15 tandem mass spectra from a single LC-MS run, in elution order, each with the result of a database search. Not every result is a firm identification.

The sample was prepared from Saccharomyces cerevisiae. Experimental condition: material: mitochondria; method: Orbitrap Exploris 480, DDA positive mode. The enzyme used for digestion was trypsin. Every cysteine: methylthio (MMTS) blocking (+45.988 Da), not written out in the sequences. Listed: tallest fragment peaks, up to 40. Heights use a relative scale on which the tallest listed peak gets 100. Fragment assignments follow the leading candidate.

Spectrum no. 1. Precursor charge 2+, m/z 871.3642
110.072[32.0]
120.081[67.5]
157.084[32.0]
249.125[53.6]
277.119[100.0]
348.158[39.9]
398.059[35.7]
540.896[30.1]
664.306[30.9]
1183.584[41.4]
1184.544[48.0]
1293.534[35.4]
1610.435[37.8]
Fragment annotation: [(664.306, "y5"), (1293.534, "y10"), (277.119, "b2"), (348.158, "b3"), (249.125, "a2"), (120.081, "immonium F")]
Possible identities:
1. FEATQEENEQEMEK, strong, 90%

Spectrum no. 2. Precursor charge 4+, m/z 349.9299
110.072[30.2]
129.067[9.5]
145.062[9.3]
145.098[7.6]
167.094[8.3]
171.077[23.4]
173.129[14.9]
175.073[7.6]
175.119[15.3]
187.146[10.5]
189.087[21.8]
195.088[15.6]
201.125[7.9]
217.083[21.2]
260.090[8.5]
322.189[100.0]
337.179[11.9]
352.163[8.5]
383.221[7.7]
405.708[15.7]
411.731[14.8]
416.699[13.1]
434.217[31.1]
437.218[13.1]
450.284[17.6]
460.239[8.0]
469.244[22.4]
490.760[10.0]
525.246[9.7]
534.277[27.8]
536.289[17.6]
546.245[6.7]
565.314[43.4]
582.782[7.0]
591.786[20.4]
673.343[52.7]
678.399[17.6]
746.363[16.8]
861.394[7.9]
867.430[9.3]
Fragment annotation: [(175.119, "y1"), (322.189, "y2"), (437.218, "y3"), (536.289, "y4"), (673.343, "y5"), (337.179, "y5²⁺"), (405.708, "y6²⁺"), (867.430, "y7"), (434.217, "y7²⁺"), (490.760, "y8²⁺"), (534.277, "y9²⁺"), (591.786, "y10²⁺"), (582.782, "y10-H2O²⁺"), (187.146, "a2"), (167.094, "internal GH-CO"), (173.129, "internal SL-CO"), (189.087, "internal TD-CO"), (195.088, "internal GH"), (201.125, "internal SL"), (217.083, "internal TD"), (352.163, "internal HVD"), (110.072, "immonium H")]
Possible identities:
1. LTDSLGHHVDFR, very strong, 99%

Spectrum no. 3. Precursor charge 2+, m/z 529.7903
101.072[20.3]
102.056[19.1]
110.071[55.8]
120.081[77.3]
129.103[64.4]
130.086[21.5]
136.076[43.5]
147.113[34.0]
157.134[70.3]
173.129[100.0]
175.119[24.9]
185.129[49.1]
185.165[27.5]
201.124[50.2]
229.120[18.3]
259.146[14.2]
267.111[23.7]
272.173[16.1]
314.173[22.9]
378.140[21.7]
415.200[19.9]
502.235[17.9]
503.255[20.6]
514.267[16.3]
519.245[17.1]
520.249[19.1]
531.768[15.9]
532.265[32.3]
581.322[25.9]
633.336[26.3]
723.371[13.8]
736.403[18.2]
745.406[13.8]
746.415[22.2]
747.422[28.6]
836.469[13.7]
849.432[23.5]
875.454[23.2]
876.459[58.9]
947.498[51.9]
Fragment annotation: [(147.113, "y1"), (519.245, "y4"), (745.406, "y6"), (185.129, "b2"), (314.173, "b3"), (129.103, "y1-H2O"), (130.086, "y1-NH3"), (157.134, "a2"), (101.072, "immonium Q"), (102.056, "immonium E")]
Possible identities:
1. LAELIEQDK, very strong, 99%

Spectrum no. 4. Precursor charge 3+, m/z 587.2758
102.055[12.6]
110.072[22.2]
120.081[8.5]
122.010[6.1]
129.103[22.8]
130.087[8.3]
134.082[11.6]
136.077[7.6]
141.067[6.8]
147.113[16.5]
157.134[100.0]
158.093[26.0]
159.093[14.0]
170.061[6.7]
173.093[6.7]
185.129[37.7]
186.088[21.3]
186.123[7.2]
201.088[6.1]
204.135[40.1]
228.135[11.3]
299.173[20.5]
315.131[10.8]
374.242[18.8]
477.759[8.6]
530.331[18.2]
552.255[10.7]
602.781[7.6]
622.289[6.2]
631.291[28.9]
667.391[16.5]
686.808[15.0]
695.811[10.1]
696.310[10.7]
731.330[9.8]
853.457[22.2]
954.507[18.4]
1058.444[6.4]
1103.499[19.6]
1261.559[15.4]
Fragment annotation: [(147.113, "y1"), (204.135, "y2"), (374.242, "y4"), (530.331, "y6"), (667.391, "y7"), (853.457, "y9"), (954.507, "y10"), (477.759, "y10²⁺"), (1103.499, "y11"), (552.255, "y11²⁺"), (602.781, "y12²⁺"), (1261.559, "y13"), (631.291, "y13²⁺"), (695.811, "y14²⁺"), (731.330, "y15²⁺"), (185.129, "b2"), (299.173, "b3"), (129.103, "y1-H2O"), (130.087, "y1-NH3"), (186.123, "y2-H2O"), (622.289, "y13-H2O²⁺"), (686.808, "y14-H2O²⁺"), (157.134, "a2"), (158.093, "internal NA-CO"), (173.093, "internal AE-CO"), (186.088, "internal NA"), (201.088, "internal AE"), (228.135, "internal LN"), (315.131, "internal NAE"), (102.055, "immonium E"), (110.072, "immonium H"), (696.310, "y14²⁺ iso1")]
Possible identities:
1. ALNAEGTCTGEHGVGIGK, very strong, 99%

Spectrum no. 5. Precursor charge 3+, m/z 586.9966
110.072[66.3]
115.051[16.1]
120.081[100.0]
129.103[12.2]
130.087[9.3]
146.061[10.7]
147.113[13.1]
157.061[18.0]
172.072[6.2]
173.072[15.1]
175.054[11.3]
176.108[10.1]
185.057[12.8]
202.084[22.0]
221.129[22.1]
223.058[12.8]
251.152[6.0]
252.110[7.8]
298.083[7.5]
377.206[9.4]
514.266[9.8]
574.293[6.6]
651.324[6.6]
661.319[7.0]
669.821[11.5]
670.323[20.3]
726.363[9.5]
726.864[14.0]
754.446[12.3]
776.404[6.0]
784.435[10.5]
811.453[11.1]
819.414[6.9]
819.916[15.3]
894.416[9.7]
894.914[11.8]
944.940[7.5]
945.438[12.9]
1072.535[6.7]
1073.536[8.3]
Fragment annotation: [(574.293, "y5"), (784.435, "y7"), (754.446, "y13²⁺"), (252.110, "b2"), (110.072, "immonium H"), (120.081, "immonium F")]
Possible identities:
1. HNPRPIIFPLSNPTR, strong, 90%

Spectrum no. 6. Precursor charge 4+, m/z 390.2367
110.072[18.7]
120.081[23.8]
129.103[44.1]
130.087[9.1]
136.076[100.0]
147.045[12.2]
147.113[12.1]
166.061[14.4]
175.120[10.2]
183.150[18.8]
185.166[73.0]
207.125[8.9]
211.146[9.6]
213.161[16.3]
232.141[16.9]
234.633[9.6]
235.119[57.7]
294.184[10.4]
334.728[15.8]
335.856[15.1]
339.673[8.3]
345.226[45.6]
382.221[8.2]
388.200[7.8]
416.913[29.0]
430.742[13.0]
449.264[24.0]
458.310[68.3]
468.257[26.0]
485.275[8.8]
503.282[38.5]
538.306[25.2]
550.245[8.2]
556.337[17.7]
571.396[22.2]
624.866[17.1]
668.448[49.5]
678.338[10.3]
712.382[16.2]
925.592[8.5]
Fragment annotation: [(175.120, "y1"), (232.141, "y2"), (345.226, "y3"), (458.310, "y4"), (571.396, "y5"), (668.448, "y6"), (334.728, "y6²⁺"), (925.592, "y8"), (556.337, "y9²⁺"), (624.866, "y10²⁺"), (416.913, "y10³⁺"), (449.264, "y11³⁺"), (213.161, "b2"), (485.275, "b8-H2O²⁺"), (185.166, "a2"), (183.150, "internal PI-CO"), (207.125, "internal PH-CO"), (211.146, "internal PI"), (235.119, "internal PH"), (550.245, "internal PHWE"), (678.338, "internal PHWEK"), (110.072, "immonium H")]
Possible identities:
1. LVPHWEKPIIIGR, very strong, 99%

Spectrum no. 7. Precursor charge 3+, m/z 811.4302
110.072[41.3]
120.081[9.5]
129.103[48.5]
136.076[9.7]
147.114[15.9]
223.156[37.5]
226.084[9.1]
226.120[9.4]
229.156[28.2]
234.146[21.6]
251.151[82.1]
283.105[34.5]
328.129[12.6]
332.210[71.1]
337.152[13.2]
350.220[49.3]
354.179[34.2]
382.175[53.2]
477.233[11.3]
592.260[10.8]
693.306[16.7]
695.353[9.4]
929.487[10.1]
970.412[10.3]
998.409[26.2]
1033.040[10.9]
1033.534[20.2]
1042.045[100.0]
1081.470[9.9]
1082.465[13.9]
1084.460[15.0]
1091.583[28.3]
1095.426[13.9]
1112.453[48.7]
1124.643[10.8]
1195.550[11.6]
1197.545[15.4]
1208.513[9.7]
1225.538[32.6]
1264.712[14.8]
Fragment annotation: [(147.114, "y1"), (234.146, "y2"), (929.487, "y17²⁺"), (1042.045, "y19²⁺"), (1091.583, "y20²⁺"), (251.151, "b2"), (350.220, "b3"), (129.103, "y1-H2O"), (1033.040, "y19-H2O²⁺"), (1033.534, "y19-NH3²⁺"), (332.210, "b3-H2O"), (223.156, "a2"), (226.120, "internal PQ"), (110.072, "immonium H"), (136.076, "immonium Y")]
Possible identities:
1. HLVPQGNGYSLYIRPTMIGTSK, weak, 60%

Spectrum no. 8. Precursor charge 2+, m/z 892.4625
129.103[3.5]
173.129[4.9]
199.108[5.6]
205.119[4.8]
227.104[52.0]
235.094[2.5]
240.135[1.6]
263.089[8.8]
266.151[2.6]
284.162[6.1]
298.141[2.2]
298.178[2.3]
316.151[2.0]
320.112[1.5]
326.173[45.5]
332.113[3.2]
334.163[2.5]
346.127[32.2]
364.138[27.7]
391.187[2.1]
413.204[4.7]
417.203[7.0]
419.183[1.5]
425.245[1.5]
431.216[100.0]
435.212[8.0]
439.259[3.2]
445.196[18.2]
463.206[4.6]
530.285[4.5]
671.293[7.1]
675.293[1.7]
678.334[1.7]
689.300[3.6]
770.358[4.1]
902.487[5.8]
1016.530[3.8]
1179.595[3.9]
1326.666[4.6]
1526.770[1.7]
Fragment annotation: [(902.487, "y7"), (1016.530, "y8"), (1179.595, "y9"), (1326.666, "y10"), (1526.770, "y12"), (240.135, "b2-H2O")]
Possible identities:
1. KETVFYNPIQQFNR, strong, 90%

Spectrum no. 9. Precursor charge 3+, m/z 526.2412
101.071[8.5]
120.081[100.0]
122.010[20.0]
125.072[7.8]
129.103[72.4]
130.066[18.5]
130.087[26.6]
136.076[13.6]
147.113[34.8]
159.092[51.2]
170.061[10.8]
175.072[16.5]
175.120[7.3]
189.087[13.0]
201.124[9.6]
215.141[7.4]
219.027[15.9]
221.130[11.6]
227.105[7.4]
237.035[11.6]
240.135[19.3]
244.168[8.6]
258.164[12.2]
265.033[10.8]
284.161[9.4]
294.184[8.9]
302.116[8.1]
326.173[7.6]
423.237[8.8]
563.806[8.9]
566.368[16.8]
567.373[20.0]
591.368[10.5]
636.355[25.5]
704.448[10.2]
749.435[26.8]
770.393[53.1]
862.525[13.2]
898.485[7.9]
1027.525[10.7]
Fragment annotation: [(147.113, "y1"), (294.184, "y2"), (221.130, "y3²⁺"), (770.393, "y6"), (898.485, "y7"), (1027.525, "y8"), (563.806, "y9²⁺"), (265.033, "b2"), (129.103, "y1-H2O"), (130.087, "y1-NH3"), (122.010, "a1"), (237.035, "a2"), (302.116, "internal DW"), (120.081, "immonium F"), (159.092, "immonium W")]
Possible identities:
1. CDWVEKPTMFFK, strong, 90%

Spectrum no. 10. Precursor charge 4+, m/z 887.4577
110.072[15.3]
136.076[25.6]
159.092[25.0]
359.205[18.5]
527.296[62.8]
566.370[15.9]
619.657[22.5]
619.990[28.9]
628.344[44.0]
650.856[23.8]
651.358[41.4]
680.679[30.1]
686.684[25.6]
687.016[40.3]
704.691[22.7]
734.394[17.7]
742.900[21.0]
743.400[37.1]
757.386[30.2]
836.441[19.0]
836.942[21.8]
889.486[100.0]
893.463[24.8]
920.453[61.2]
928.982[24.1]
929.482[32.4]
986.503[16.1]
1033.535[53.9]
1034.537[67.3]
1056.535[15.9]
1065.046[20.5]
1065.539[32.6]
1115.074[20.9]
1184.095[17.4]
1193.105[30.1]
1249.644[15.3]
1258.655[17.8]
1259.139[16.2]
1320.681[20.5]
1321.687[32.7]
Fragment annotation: [(359.205, "y3"), (527.296, "y5"), (628.344, "y6"), (757.386, "y7"), (920.453, "y8"), (1033.535, "y9"), (1320.681, "y12"), (650.856, "b12²⁺"), (742.900, "b14²⁺"), (110.072, "immonium H"), (136.076, "immonium Y"), (159.092, "immonium W"), (743.400, "b14²⁺ iso1"), (1034.537, "y9 iso1"), (1321.687, "y12 iso1")]
Possible identities:
1. HATRPPLPTLDTPSWNANSAVSSIIYETPAPSR, strong, 90%

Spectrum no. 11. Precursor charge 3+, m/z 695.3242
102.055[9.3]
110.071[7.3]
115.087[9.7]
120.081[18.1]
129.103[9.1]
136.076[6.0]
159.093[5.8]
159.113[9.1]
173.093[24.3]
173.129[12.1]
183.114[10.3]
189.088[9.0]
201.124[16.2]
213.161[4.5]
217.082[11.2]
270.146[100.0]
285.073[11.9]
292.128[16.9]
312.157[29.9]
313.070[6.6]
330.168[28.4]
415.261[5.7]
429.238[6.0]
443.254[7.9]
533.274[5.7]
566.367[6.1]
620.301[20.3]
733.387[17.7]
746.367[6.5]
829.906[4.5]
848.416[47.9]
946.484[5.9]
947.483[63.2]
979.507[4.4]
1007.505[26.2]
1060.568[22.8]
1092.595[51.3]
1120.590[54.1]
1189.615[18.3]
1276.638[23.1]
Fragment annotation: [(746.367, "y8"), (946.484, "y10"), (829.906, "y16²⁺"), (313.070, "b2"), (533.274, "y11-H2O²⁺"), (285.073, "a2"), (102.055, "immonium E"), (110.071, "immonium H"), (120.081, "immonium F"), (136.076, "immonium Y")]
Possible identities:
1. CYLFIDEAHSIGAMGPTGR, weak, 60%

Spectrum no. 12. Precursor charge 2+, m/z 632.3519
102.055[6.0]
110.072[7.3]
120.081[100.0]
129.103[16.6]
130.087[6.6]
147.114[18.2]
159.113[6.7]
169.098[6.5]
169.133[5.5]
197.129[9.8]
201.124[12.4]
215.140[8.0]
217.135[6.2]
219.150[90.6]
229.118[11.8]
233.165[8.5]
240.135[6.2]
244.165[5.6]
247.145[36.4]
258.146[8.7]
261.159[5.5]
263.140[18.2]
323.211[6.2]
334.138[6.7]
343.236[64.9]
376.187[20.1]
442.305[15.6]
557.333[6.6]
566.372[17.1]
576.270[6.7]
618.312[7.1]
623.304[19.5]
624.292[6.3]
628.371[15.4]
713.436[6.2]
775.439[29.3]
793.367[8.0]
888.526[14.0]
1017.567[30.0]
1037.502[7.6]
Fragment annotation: [(147.114, "y1"), (343.236, "y3"), (442.305, "y4"), (557.333, "y5"), (628.371, "y6"), (775.439, "y7"), (888.526, "y8"), (1017.567, "y9"), (247.145, "b2"), (376.187, "b3"), (129.103, "y1-H2O"), (130.087, "y1-NH3"), (219.150, "a2"), (169.133, "internal VP-CO"), (197.129, "internal VP"), (201.124, "internal VE-CO"), (229.118, "internal VE"), (233.165, "internal LF-CO"), (261.159, "internal LF"), (102.055, "immonium E"), (120.081, "immonium F")]
Possible identities:
1. FVELFADVPVK, very strong, 99%

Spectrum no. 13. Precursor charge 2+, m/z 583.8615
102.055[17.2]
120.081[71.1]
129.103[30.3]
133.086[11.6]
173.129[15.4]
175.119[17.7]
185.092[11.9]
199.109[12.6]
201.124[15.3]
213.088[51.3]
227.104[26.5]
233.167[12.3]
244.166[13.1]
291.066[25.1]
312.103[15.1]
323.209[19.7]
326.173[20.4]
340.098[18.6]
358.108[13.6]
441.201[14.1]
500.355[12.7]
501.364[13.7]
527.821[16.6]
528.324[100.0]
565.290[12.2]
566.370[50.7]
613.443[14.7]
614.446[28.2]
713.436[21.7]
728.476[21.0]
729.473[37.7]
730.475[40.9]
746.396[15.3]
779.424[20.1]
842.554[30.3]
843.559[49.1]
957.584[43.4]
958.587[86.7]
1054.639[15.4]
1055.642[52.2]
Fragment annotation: [(175.119, "y1"), (500.355, "y4"), (613.443, "y5"), (728.476, "y6"), (326.173, "b3")]
Possible identities:
1. IPDIDLIVIR, strong, 90%

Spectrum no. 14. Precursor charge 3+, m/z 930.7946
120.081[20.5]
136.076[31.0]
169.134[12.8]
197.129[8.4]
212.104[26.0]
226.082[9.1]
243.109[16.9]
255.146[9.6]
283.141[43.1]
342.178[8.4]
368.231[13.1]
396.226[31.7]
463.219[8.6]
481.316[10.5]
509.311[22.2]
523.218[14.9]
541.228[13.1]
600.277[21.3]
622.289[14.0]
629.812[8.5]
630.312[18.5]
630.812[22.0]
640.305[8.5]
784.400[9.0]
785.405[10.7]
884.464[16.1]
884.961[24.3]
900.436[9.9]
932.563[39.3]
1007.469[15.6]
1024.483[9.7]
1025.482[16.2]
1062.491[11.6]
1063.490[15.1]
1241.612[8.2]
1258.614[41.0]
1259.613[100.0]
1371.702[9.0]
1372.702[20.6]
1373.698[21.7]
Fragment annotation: [(463.219, "y4"), (600.277, "y5"), (784.400, "y7"), (1062.491, "y9"), (1258.614, "y11"), (629.812, "y11²⁺"), (1371.702, "y12"), (243.109, "b2"), (342.178, "b3"), (1024.483, "b9"), (226.082, "b2-NH3"), (541.228, "b5-NH3"), (640.305, "b6-NH3"), (212.104, "internal PGG"), (283.141, "internal PGGA"), (396.226, "internal PGGAI"), (509.311, "internal PGGAIL"), (120.081, "immonium F"), (136.076, "immonium Y"), (1063.490, "y9 iso1")]
Possible identities:
1. QNVDTVFGYPGGAILPVYDAIHNSDK, strong, 90%

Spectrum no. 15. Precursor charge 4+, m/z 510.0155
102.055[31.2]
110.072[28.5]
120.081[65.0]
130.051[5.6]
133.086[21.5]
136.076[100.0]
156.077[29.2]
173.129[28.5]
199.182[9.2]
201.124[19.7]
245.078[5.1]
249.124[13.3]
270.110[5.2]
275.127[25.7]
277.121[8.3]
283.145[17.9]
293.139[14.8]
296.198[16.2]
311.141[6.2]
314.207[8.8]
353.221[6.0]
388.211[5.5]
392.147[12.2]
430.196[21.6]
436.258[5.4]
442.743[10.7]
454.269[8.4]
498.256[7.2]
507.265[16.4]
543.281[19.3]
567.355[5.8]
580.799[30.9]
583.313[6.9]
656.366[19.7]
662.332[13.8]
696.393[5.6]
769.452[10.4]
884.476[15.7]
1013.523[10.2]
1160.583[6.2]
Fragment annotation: [(656.366, "y6"), (1013.523, "y9"), (507.265, "y9²⁺"), (201.124, "b2"), (314.207, "b3"), (498.256, "y9-H2O²⁺"), (296.198, "b3-H2O"), (173.129, "a2"), (102.055, "immonium E")]
Possible identities:
1. TVISPDPNLSIDEVAVPDR, weak, 60%